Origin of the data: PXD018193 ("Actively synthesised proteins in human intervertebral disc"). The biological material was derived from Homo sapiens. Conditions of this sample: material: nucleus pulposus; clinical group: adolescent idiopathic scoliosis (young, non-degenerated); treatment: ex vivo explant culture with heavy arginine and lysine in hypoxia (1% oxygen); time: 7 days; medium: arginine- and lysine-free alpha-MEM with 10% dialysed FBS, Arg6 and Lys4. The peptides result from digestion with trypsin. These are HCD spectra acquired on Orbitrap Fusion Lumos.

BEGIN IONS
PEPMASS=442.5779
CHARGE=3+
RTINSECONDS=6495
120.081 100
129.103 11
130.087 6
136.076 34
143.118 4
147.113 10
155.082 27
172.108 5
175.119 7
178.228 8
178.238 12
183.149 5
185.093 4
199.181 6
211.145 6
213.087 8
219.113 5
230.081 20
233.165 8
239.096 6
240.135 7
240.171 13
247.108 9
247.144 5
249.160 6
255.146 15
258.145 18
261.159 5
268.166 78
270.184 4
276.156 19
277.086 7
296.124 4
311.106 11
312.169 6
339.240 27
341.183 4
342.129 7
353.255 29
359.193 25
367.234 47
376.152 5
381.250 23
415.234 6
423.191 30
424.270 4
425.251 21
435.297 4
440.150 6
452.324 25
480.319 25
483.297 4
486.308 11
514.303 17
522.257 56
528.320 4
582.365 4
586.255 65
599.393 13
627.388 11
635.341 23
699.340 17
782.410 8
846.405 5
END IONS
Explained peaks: y1+ 147.113 | y2+ 276.156 | y3+ 423.191 | y4+ 586.255 | y5+ 699.340 | y6+ 846.405 | b2+ 211.145 | b3+ 268.166 | b4+ 381.250 | b5+ 480.319 | b6+ 627.388 | y1-H2O+ 129.103 | y1-NH3+ 130.087 | y2-H2O+ 258.145 | y3-CH4SO+ 359.193 | y4-CH4SO+ 522.257 | y5-CH4SO+ 635.341 | y6-CH4SO+ 782.410 | a2+ 183.149 | a3+ 240.171 | a4+ 353.255 | a5+ 452.324 | a6+ 599.393 | internal-PG 155.082 | internal-FL-CO 233.165 | internal-VF 247.144 | internal-FL 261.159 | internal-GLV 270.184 | internal-M[Oxidation]E 277.086 | internal-YM[Oxidation] 311.106 | internal-PGLV 367.234 | internal-YM[Oxidation]E 440.150 | internal-PGLVF 514.303 | F immonium 120.081 | Y immonium 136.076
Match: LPGLVFLYM[Oxidation]EK
How sure: 99%
Other candidates: none
Formula: C64H100N12O16S
Error: +1.3 ppm
Explained intensity: 77%
Bond coverage: 9 of 10
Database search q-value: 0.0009
Protein match: Prolargin (PRELP, P51888)
Residues: 149-159
Measured neutral mass: 1324.712 Da